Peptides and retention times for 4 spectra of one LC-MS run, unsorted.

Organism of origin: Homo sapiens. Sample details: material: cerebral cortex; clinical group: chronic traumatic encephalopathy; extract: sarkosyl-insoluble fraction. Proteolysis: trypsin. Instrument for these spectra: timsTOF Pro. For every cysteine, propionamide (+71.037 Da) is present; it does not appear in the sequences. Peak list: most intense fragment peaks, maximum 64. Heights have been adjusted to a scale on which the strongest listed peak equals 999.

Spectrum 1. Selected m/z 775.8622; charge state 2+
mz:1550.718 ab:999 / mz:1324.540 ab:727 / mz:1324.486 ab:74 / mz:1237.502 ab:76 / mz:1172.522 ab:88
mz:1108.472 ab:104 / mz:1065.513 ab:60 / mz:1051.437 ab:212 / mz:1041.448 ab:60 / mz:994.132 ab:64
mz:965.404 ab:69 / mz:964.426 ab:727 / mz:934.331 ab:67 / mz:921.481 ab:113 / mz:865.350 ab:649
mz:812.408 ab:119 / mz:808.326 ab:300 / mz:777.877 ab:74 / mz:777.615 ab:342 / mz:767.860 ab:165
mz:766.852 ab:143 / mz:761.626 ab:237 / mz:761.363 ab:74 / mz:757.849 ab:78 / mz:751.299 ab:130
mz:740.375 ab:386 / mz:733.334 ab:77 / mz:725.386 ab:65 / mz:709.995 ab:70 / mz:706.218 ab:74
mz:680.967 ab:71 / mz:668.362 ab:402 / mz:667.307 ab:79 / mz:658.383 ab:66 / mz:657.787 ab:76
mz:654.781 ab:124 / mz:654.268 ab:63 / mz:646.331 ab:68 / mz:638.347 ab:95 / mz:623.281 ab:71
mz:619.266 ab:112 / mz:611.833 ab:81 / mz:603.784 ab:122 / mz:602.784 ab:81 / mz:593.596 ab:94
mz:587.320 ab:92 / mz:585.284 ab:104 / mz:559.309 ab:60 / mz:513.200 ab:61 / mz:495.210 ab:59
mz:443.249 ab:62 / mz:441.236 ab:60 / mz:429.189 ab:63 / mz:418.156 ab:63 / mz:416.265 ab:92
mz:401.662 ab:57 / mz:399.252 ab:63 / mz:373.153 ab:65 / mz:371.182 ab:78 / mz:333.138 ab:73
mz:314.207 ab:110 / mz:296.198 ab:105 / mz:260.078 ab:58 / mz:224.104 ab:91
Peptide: LLSEGSVGGESEGCR 99%
Identified fragments:
mz:1550.718 ab:999 = parent / mz:1324.540 ab:727 = y13 / mz:1324.486 ab:74 = ? / mz:1237.502 ab:76 = y12 / mz:1172.522 ab:88 = ?
mz:1108.472 ab:104 = y11 / mz:1065.513 ab:60 = ? / mz:1051.437 ab:212 = y10 / mz:1041.448 ab:60 = ? / mz:994.132 ab:64 = ?
mz:965.404 ab:69 = ? / mz:964.426 ab:727 = y9 / mz:934.331 ab:67 = ? / mz:921.481 ab:113 = ? / mz:865.350 ab:649 = y8
mz:812.408 ab:119 = ? / mz:808.326 ab:300 = y7 / mz:777.877 ab:74 = ? / mz:777.615 ab:342 = ? / mz:767.860 ab:165 = ?
mz:766.852 ab:143 = parent-H2O(2+) / mz:761.626 ab:237 = ? / mz:761.363 ab:74 = ? / mz:757.849 ab:78 = ? / mz:751.299 ab:130 = y6
mz:740.375 ab:386 = ? / mz:733.334 ab:77 = ? / mz:725.386 ab:65 = b8-H2O / mz:709.995 ab:70 = ? / mz:706.218 ab:74 = ?
mz:680.967 ab:71 = ? / mz:668.362 ab:402 = b7-H2O / mz:667.307 ab:79 = ? / mz:658.383 ab:66 = ? / mz:657.787 ab:76 = ?
mz:654.781 ab:124 = ? / mz:654.268 ab:63 = y13-NH3(2+) / mz:646.331 ab:68 = ? / mz:638.347 ab:95 = ? / mz:623.281 ab:71 = ?
mz:619.266 ab:112 = y12(2+) / mz:611.833 ab:81 = ? / mz:603.784 ab:122 = ? / mz:602.784 ab:81 = ? / mz:593.596 ab:94 = ?
mz:587.320 ab:92 = ? / mz:585.284 ab:104 = ? / mz:559.309 ab:60 = ? / mz:513.200 ab:61 = ? / mz:495.210 ab:59 = ?
mz:443.249 ab:62 = b4 / mz:441.236 ab:60 = ? / mz:429.189 ab:63 = ? / mz:418.156 ab:63 = ? / mz:416.265 ab:92 = ?
mz:401.662 ab:57 = ? / mz:399.252 ab:63 = ? / mz:373.153 ab:65 = ? / mz:371.182 ab:78 = ? / mz:333.138 ab:73 = ?
mz:314.207 ab:110 = b3 / mz:296.198 ab:105 = b3-H2O / mz:260.078 ab:58 = ? / mz:224.104 ab:91 = ?
Retention time: 30.3 min

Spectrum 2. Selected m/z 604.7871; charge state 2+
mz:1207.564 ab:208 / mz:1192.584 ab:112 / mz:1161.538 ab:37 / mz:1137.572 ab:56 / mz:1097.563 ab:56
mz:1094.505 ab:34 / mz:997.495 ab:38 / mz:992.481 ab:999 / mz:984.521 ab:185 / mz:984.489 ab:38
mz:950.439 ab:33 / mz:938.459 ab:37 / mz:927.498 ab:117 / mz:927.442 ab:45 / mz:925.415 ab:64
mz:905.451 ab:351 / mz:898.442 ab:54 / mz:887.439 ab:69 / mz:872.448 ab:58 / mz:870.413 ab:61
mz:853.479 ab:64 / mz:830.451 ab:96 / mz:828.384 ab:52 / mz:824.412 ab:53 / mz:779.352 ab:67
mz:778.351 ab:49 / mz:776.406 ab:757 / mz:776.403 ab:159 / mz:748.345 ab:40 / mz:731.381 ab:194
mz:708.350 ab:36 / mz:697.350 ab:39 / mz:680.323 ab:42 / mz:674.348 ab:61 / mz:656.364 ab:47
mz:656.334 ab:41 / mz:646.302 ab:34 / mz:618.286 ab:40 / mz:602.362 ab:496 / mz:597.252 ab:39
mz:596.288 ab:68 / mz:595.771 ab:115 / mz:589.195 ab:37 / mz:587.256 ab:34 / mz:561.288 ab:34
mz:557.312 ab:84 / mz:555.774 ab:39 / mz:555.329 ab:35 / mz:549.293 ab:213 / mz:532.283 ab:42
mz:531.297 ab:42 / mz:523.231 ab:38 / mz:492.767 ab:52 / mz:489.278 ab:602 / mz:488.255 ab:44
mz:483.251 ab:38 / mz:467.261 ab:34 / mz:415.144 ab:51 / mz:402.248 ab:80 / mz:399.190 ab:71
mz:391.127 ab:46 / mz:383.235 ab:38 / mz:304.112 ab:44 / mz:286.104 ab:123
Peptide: SESECLSNIR 99%
Identified fragments:
mz:1207.564 ab:208 = ? / mz:1192.584 ab:112 = ? / mz:1161.538 ab:37 = ? / mz:1137.572 ab:56 = ? / mz:1097.563 ab:56 = ?
mz:1094.505 ab:34 = ? / mz:997.495 ab:38 = ? / mz:992.481 ab:999 = y8 / mz:984.521 ab:185 = ? / mz:984.489 ab:38 = ?
mz:950.439 ab:33 = ? / mz:938.459 ab:37 = ? / mz:927.498 ab:117 = ? / mz:927.442 ab:45 = ? / mz:925.415 ab:64 = ?
mz:905.451 ab:351 = y7 / mz:898.442 ab:54 = ? / mz:887.439 ab:69 = y7-H2O / mz:872.448 ab:58 = ? / mz:870.413 ab:61 = ?
mz:853.479 ab:64 = ? / mz:830.451 ab:96 = ? / mz:828.384 ab:52 = ? / mz:824.412 ab:53 = ? / mz:779.352 ab:67 = ?
mz:778.351 ab:49 = ? / mz:776.406 ab:757 = y6 / mz:776.403 ab:159 = ? / mz:748.345 ab:40 = ? / mz:731.381 ab:194 = ?
mz:708.350 ab:36 = ? / mz:697.350 ab:39 = ? / mz:680.323 ab:42 = ? / mz:674.348 ab:61 = ? / mz:656.364 ab:47 = ?
mz:656.334 ab:41 = ? / mz:646.302 ab:34 = ? / mz:618.286 ab:40 = ? / mz:602.362 ab:496 = y5 / mz:597.252 ab:39 = ?
mz:596.288 ab:68 = ? / mz:595.771 ab:115 = parent-H2O(2+) / mz:589.195 ab:37 = b5-H2O / mz:587.256 ab:34 = ? / mz:561.288 ab:34 = ?
mz:557.312 ab:84 = ? / mz:555.774 ab:39 = ? / mz:555.329 ab:35 = ? / mz:549.293 ab:213 = ? / mz:532.283 ab:42 = ?
mz:531.297 ab:42 = ? / mz:523.231 ab:38 = ? / mz:492.767 ab:52 = ? / mz:489.278 ab:602 = y4 / mz:488.255 ab:44 = ?
mz:483.251 ab:38 = ? / mz:467.261 ab:34 = ? / mz:415.144 ab:51 = b4-H2O / mz:402.248 ab:80 = y3 / mz:399.190 ab:71 = ?
mz:391.127 ab:46 = internal-SEC / mz:383.235 ab:38 = ? / mz:304.112 ab:44 = b3 / mz:286.104 ab:123 = b3-H2O
Retention time: 26.6 min

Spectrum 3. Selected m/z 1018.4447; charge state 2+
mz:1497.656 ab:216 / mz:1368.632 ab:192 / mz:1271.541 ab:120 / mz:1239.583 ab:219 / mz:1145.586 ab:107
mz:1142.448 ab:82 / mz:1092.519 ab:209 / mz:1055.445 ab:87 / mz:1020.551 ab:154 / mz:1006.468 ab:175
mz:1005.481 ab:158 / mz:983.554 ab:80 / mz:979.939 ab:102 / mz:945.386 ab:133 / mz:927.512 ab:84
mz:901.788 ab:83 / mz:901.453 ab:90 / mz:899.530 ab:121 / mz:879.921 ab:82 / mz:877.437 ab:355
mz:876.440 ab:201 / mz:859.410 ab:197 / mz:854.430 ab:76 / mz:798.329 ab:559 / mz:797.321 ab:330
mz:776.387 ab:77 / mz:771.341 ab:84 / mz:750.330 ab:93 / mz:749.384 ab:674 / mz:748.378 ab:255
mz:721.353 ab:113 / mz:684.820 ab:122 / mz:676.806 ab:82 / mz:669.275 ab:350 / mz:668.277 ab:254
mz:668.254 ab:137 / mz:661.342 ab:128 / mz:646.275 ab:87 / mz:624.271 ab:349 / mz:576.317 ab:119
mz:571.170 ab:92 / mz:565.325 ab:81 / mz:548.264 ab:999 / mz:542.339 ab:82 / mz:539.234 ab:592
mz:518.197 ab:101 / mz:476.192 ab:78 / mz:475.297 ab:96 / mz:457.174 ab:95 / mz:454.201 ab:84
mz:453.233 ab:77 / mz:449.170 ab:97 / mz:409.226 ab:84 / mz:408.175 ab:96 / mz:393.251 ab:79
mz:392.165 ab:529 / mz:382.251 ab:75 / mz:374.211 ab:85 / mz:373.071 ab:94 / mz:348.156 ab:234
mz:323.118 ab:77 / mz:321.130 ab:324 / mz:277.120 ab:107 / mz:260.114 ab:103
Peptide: [Acetyl]-MFAFEEFSEQSICQAR 99%
Identified fragments:
mz:1497.656 ab:216 = y12 / mz:1368.632 ab:192 = y11 / mz:1271.541 ab:120 = ? / mz:1239.583 ab:219 = y10 / mz:1145.586 ab:107 = ?
mz:1142.448 ab:82 = b9-H2O / mz:1092.519 ab:209 = y9 / mz:1055.445 ab:87 = ? / mz:1020.551 ab:154 = ? / mz:1006.468 ab:175 = ?
mz:1005.481 ab:158 = y8 / mz:983.554 ab:80 = ? / mz:979.939 ab:102 = ? / mz:945.386 ab:133 = ? / mz:927.512 ab:84 = ?
mz:901.788 ab:83 = ? / mz:901.453 ab:90 = ? / mz:899.530 ab:121 = ? / mz:879.921 ab:82 = ? / mz:877.437 ab:355 = ?
mz:876.440 ab:201 = y7 / mz:859.410 ab:197 = y7-NH3 / mz:854.430 ab:76 = ? / mz:798.329 ab:559 = ? / mz:797.321 ab:330 = b6
mz:776.387 ab:77 = ? / mz:771.341 ab:84 = ? / mz:750.330 ab:93 = ? / mz:749.384 ab:674 = ? / mz:748.378 ab:255 = y6
mz:721.353 ab:113 = ? / mz:684.820 ab:122 = y11(2+) / mz:676.806 ab:82 = ? / mz:669.275 ab:350 = ? / mz:668.277 ab:254 = b5
mz:668.254 ab:137 = ? / mz:661.342 ab:128 = y5 / mz:646.275 ab:87 = ? / mz:624.271 ab:349 = ? / mz:576.317 ab:119 = ?
mz:571.170 ab:92 = ? / mz:565.325 ab:81 = ? / mz:548.264 ab:999 = y4 / mz:542.339 ab:82 = ? / mz:539.234 ab:592 = b4
mz:518.197 ab:101 = ? / mz:476.192 ab:78 = ? / mz:475.297 ab:96 = ? / mz:457.174 ab:95 = ? / mz:454.201 ab:84 = ?
mz:453.233 ab:77 = ? / mz:449.170 ab:97 = ? / mz:409.226 ab:84 = ? / mz:408.175 ab:96 = ? / mz:393.251 ab:79 = ?
mz:392.165 ab:529 = b3 / mz:382.251 ab:75 = ? / mz:374.211 ab:85 = y3 / mz:373.071 ab:94 = ? / mz:348.156 ab:234 = internal-AFE
mz:323.118 ab:77 = ? / mz:321.130 ab:324 = b2 / mz:277.120 ab:107 = internal-FE / mz:260.114 ab:103 = ?
Retention time: 99.6 min

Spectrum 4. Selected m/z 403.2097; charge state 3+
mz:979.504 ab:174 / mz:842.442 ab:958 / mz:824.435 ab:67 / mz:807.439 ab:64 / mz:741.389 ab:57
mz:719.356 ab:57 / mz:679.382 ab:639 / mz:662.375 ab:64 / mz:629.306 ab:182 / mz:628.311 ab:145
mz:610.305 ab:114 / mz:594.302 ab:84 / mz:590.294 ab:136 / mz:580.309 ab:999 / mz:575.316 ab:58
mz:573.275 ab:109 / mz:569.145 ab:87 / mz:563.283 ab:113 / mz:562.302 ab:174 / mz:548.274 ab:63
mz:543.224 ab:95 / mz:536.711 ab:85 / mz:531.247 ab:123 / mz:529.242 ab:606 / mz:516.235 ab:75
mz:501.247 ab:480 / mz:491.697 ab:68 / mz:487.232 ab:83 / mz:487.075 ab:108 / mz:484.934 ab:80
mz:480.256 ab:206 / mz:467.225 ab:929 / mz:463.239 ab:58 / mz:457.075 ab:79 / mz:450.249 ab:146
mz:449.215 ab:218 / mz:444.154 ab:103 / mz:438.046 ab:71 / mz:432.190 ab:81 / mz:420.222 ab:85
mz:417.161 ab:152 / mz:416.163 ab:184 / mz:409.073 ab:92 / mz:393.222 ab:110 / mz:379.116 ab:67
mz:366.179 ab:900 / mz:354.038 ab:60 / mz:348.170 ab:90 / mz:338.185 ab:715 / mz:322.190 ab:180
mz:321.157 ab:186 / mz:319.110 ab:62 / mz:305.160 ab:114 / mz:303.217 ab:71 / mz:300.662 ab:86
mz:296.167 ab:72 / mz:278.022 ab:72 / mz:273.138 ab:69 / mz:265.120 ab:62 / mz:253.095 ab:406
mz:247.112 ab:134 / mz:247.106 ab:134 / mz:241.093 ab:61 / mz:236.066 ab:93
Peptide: IDHYVLEYR 99%
Identified fragments:
mz:979.504 ab:174 = y7 / mz:842.442 ab:958 = y6 / mz:824.435 ab:67 = y6-H2O / mz:807.439 ab:64 = ? / mz:741.389 ab:57 = b6
mz:719.356 ab:57 = ? / mz:679.382 ab:639 = y5 / mz:662.375 ab:64 = ? / mz:629.306 ab:182 = ? / mz:628.311 ab:145 = b5
mz:610.305 ab:114 = b5-H2O / mz:594.302 ab:84 = ? / mz:590.294 ab:136 = ? / mz:580.309 ab:999 = y4 / mz:575.316 ab:58 = ?
mz:573.275 ab:109 = ? / mz:569.145 ab:87 = ? / mz:563.283 ab:113 = y4-NH3 / mz:562.302 ab:174 = y4-H2O / mz:548.274 ab:63 = ?
mz:543.224 ab:95 = ? / mz:536.711 ab:85 = ? / mz:531.247 ab:123 = ? / mz:529.242 ab:606 = b4 / mz:516.235 ab:75 = ?
mz:501.247 ab:480 = a4 / mz:491.697 ab:68 = ? / mz:487.232 ab:83 = ? / mz:487.075 ab:108 = ? / mz:484.934 ab:80 = ?
mz:480.256 ab:206 = ? / mz:467.225 ab:929 = y3 / mz:463.239 ab:58 = ? / mz:457.075 ab:79 = ? / mz:450.249 ab:146 = ?
mz:449.215 ab:218 = y3-H2O / mz:444.154 ab:103 = ? / mz:438.046 ab:71 = ? / mz:432.190 ab:81 = ? / mz:420.222 ab:85 = ?
mz:417.161 ab:152 = ? / mz:416.163 ab:184 = ? / mz:409.073 ab:92 = ? / mz:393.222 ab:110 = ? / mz:379.116 ab:67 = ?
mz:366.179 ab:900 = b3 / mz:354.038 ab:60 = ? / mz:348.170 ab:90 = b3-H2O / mz:338.185 ab:715 = y2 / mz:322.190 ab:180 = ?
mz:321.157 ab:186 = y2-NH3 / mz:319.110 ab:62 = ? / mz:305.160 ab:114 = ? / mz:303.217 ab:71 = ? / mz:300.662 ab:86 = ?
mz:296.167 ab:72 = ? / mz:278.022 ab:72 = ? / mz:273.138 ab:69 = ? / mz:265.120 ab:62 = b4(2+) / mz:253.095 ab:406 = internal-DH
mz:247.112 ab:134 = ? / mz:247.106 ab:134 = ? / mz:241.093 ab:61 = ? / mz:236.066 ab:93 = ?
Retention time: 36.7 min